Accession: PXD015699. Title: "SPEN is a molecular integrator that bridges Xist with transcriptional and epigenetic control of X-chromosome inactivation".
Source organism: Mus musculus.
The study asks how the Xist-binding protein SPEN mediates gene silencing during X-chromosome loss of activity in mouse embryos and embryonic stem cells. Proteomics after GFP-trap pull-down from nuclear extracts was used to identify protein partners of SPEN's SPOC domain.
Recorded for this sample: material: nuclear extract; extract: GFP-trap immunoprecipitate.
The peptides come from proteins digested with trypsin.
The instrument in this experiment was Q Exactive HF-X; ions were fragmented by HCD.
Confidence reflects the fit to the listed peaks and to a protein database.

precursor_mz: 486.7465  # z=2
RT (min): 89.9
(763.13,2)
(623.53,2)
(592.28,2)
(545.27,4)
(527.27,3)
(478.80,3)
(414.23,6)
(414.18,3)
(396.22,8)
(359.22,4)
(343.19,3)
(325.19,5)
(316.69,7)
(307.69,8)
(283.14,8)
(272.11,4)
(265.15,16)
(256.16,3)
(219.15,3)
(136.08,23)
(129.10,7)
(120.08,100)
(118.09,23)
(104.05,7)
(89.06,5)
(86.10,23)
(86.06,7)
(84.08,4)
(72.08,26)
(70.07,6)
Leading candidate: MSALAAYFV (0.90)
Modifications: none
Error: -0.2 ppm
Intensity explained: 71%
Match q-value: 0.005
Measured neutral mass: 971.478 Da
Interpreted peaks:
ion	m/z
imm. V	72.08
imm. L/I	86.10
imm. M	104.05
y(1)	118.09
imm. F	120.08
imm. Y	136.08
int ALA	256.16
y(2)	265.15
b(3)-H2O	272.11
b(6)-H2O	527.27
b(6)	545.27